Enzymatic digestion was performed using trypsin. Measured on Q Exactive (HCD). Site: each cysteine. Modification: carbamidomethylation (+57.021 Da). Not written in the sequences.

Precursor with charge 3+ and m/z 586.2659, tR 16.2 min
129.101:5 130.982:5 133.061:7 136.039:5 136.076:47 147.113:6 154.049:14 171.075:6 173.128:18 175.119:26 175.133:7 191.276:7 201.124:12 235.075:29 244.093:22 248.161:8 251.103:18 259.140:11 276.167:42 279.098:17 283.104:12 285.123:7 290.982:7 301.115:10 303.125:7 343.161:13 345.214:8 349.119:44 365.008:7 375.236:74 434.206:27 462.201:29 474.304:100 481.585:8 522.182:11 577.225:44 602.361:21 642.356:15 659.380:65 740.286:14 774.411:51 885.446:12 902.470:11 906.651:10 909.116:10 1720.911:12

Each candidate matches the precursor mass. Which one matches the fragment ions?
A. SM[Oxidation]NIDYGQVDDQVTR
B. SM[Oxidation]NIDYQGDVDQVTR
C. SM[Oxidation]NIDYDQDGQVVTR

Answer: C

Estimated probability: 99%
Ion assignments: 136.076 imm. Y, 171.075 b2-64, 173.128 internal-VT-28, 175.119 y1, 201.124 internal-VT, 235.075 b2, 244.093 internal-DQ, 251.103 internal-DY-28, 259.140 y2-17, 276.167 y2, 279.098 internal-DY, 301.115 internal-QDG, 343.161 internal-NID, 349.119 b3, 375.236 y3, 434.206 a4, 462.201 b4, 474.304 y4, 522.182 internal-DYDQ, 577.225 b5, 602.361 y5, 642.356 y6-17, 659.380 y6, 740.286 b6, 774.411 y7, 885.446 y8-17, 902.470 y8